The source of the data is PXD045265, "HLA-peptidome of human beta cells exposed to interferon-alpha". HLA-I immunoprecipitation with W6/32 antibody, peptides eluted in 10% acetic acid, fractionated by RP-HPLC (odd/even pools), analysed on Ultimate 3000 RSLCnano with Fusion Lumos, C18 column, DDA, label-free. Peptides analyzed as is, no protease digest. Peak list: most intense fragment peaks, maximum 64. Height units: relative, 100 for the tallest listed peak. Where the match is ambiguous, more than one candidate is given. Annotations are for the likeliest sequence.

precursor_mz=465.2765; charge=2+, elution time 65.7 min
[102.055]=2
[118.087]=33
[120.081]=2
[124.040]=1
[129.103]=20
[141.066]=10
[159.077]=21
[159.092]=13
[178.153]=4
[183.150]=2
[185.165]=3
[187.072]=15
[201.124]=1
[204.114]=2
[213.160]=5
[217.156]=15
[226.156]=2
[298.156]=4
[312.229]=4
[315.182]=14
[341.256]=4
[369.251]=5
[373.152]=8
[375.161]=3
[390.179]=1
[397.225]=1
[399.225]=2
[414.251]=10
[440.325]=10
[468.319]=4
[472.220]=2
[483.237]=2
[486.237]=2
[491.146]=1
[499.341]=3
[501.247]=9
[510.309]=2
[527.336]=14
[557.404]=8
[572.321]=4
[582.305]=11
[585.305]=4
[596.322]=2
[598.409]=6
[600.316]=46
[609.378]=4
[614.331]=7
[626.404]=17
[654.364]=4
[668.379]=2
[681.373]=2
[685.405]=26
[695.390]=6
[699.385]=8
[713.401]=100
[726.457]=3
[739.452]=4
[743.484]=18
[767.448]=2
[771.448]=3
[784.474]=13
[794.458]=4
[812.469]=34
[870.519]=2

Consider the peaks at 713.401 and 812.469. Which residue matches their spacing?
The residue mass of valine (V) is 99.068, which matches the gap of 99.068.

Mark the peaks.
118.087: y1+, 217.156: y2+, 557.404: y5+, 743.484: y6+, 187.072: b2+, 373.152: b3+, 501.247: b4+, 600.316: b5+, 713.401: b6+, 812.469: b7+, 312.229: y3-H2O+, 726.457: y6-NH3+, 483.237: b4-H2O+, 582.305: b5-H2O+, 695.390: b6-H2O+, 794.458: b7-H2O+, 159.077: a2+, 572.321: a5+, 685.405: a6+, 784.474: a7+, 185.165: VL-CO internal, 213.160: VL internal, 315.182: WK internal, 341.256: KVL internal, 414.251: WKV internal, 440.325: KVLV internal, 527.336: WKVL internal, 102.055: Imm-E, 159.092: Imm-W

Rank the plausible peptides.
{"GEWKVLVV": "near certain, 99%"}

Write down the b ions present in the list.
b2, b3, b4, b5, b6 and b7.

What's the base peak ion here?
Peak at m/z 713.401, assigned b6+: the first 6 residues (GEWKVL), charge 1+.

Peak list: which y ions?
y1, y2, y5 and y6.